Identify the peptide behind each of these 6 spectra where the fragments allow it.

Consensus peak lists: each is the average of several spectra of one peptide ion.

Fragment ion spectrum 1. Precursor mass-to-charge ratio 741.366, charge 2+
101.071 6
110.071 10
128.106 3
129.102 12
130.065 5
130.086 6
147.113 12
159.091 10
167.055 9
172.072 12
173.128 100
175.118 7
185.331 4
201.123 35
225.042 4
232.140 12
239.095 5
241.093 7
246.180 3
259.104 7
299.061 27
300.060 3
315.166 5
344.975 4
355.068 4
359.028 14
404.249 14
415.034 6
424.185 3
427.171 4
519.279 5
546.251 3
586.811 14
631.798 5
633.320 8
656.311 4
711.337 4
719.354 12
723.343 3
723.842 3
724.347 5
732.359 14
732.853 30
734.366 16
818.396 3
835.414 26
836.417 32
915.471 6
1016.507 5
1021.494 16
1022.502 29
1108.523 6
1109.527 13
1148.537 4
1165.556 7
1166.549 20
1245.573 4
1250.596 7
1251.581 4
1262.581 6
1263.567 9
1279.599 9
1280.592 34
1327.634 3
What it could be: {"HGDRTPAWLSEGR": "99%"}
Elemental formula: C63H96N22O20
Cleavages seen: 6 of 12
Organism: Escherichia coli
Fragment annotation: imm H (110.07), imm W (159.09), y1+ (175.12), y2+ (232.14), y10++ (586.81), p-H2O++ (732.36), p-NH3++ (732.85), y7+ (818.40), y8+ (915.47), y9+ (1016.51), b11+ (1250.60), b11+ 13C (1251.58), y12-NH3+ (1327.63)

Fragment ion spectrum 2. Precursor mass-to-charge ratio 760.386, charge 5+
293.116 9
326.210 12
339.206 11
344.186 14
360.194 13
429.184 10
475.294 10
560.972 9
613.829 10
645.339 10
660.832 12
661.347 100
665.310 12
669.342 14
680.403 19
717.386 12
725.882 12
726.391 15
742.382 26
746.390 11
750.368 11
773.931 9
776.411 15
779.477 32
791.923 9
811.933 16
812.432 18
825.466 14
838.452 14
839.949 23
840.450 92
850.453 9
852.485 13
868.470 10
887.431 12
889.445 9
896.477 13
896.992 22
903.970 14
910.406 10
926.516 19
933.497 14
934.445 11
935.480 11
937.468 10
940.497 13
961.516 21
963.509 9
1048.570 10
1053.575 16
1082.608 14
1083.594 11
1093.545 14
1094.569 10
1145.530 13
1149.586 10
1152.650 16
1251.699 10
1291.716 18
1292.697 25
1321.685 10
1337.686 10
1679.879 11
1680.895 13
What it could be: {"GVQTNMVYHGNQVALTYEIPMAEVVLDFFDRLK": "90%"}
Elemental formula: C172H265N43O50S2
Cleavages seen: 12 of 32
Organism: Escherichia coli
Fragment annotation: PMAE internal (429.18), b12++ (665.31), y12-H2O++ (717.39), y12++ (726.39), b14++ (750.37), y13++ (791.92), y6+ (825.47), y14++ (840.45), y15++ (896.99), y7+ (940.50), y16++ (961.52), y8+ (1053.58), y9+ (1152.65), y10+ (1251.70), y14+ (1679.88), y14+ 13C (1680.90)

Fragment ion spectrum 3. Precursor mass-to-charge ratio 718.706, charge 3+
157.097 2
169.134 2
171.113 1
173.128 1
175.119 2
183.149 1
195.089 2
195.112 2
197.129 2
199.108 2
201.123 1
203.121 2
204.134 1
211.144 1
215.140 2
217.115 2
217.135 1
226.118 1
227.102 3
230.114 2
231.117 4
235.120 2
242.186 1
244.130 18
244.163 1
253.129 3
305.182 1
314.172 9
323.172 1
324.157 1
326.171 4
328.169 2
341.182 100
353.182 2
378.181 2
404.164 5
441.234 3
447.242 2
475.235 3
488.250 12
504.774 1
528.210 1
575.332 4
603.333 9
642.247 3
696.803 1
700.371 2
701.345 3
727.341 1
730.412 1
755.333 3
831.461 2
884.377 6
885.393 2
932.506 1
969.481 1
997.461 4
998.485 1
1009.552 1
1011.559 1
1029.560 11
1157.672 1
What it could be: {"HGMMANIEIKPTTGTGPLTGK": "99%"}
Elemental formula: C92H156N26O29S2
Cleavages seen: 12 of 20
Organism: Escherichia coli
Fragment annotation: b2+ (195.09), y4-NH3++ (201.12), y2+ (204.13), y3+ (305.18), b5+ (528.21), b6+ (642.25), a7+ (727.34), y8+ (730.41), b7+ (755.33), y9+ (831.46), b8+ (884.38), b8+ 13C (885.39), y10+ (932.51), b9+ (997.46), y11-H2O+ (1011.56), y11+ (1029.56), y12+ (1157.67)

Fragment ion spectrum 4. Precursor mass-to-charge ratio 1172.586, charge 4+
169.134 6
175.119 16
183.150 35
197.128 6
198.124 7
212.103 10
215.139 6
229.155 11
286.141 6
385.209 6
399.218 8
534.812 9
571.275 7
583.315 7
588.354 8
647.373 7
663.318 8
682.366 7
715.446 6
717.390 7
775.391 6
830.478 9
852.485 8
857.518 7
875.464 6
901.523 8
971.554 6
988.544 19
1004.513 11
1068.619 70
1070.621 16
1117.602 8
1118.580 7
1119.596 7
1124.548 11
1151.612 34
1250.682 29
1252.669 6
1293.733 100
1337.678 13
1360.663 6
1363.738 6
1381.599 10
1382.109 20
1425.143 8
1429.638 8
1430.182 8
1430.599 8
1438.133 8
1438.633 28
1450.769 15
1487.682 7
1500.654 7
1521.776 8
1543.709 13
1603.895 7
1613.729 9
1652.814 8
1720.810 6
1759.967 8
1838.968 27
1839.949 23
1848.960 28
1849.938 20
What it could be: {"GVEWNYSVTDHDWTFSDAHGTLENLPLPLVPQPNAATALAALR": "60%"}
Fragment annotation: y1+ (175.12), b3+ (286.14), y11++ (534.81), y13++ (647.37), y7+ (715.45), y9+ (857.52), y10+ (971.55), y11+ (1068.62), y13+ (1293.73), b24++ (1381.60), b24++ 13C (1382.11), b25-NH3++ (1429.64), b25++ (1438.13)

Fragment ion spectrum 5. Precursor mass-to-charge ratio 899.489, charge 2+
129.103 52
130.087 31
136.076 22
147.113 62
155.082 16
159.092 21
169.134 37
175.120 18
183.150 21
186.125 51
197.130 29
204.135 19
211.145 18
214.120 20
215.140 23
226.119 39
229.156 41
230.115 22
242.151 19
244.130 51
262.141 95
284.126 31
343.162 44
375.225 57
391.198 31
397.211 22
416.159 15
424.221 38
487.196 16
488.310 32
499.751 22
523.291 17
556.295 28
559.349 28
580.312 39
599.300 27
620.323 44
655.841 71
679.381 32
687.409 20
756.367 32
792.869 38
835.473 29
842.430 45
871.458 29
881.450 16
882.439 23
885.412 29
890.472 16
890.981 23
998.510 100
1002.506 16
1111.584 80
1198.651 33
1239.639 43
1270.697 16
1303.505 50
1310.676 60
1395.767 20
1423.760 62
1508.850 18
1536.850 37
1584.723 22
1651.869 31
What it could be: {"GLNERADELIQALIDK": "99%"}
Elemental formula: C77H132N22O27
Cleavages seen: 9 of 15
Fragment annotation: y1-H2O+ (129.10), y1-NH3+ (130.09), y1+ (147.11), IQ internal (242.15), y2-H2O+ (244.13), y2+ (262.14), y3+ (375.23), y4+ (488.31), b9++ (499.75), b10++ (556.30), y5+ (559.35), b11++ (620.32), b12++ (655.84), y6+ (687.41), b7+ (756.37), b8+ (885.41), p-NH3++ (890.98), b10+ (1111.58), b11+ (1239.64), b12+ (1310.68), a13+ (1395.77), b13+ (1423.76), a14+ (1508.85), b14+ (1536.85), b15+ (1651.87)

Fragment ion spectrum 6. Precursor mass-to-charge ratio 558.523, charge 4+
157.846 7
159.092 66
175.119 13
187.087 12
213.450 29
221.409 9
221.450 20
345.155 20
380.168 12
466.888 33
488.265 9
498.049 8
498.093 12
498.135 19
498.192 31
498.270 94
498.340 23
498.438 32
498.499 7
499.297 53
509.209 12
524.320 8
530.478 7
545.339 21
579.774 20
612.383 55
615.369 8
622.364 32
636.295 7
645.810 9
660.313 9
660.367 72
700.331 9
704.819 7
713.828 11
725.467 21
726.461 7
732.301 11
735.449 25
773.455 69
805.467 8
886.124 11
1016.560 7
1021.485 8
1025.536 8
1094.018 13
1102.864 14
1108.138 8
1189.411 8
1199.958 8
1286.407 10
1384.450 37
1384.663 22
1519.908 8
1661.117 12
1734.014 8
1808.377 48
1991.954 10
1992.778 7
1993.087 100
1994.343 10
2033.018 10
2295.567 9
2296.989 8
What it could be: {"HGGQEVYHIHMH[Phospho]LLGGRPL": "90%"}
Elemental formula: C96H148N31O27PS
Cleavages seen: 7 of 18
Organism: Escherichia coli
Fragment annotation: b4+ (380.17), y5+ (499.30), b5+ (509.21), b10++ (579.77), y6+ (612.38), b11-H2O++ (636.30), y7+ (725.47), y7+ 13C (726.46), b9+ (1021.49)

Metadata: The material is from Escherichia coli. MS/MS fragmentation: HCD.